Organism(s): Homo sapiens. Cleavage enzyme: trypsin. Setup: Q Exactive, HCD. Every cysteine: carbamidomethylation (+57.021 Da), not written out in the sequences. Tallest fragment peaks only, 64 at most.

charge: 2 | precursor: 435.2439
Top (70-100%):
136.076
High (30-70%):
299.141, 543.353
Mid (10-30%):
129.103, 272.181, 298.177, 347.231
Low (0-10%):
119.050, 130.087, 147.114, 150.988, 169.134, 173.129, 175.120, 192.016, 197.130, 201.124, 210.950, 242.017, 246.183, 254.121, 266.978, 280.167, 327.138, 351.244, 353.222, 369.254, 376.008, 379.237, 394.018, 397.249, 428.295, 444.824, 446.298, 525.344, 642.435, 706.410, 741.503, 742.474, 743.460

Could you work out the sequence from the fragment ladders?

The precursor, m/z 435.2439 with charge state 2+, has neutral mass 868.473 Da.

y ions: C-terminus first, starting mass water plus a proton (19.018):
y1 147.114: +128.096 = K
y2 246.183: +99.069 = V
y3 347.231: +101.048 = T
y4 446.298: +99.067 = V
y5 543.353: +97.055 = P
y6 706.410: +163.057 = Y
From the last y ion to the intact peptide (MH+): 163.07 = Y

For the matched peptide, YYPVTVK, the calculated mass is 868.469 Da.

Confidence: 99%
Ions assigned:
y1+: 147.114
y2+: 246.183
y3+: 347.231
y4+: 446.298
y5+: 543.353
y5++: 272.181
y6+: 706.410
b2+: 327.138
y1-H2O+: 129.103
y1-NH3+: 130.087
y4-H2O+: 428.295
y5-H2O+: 525.344
a2+: 299.141
int. PV-CO: 169.134
int. VT-CO: 173.129
int. PV: 197.130
int. VT: 201.124
int. PVT-H2O: 280.167
int. PVT: 298.177
int. PVTV: 397.249
Imm-Y: 136.076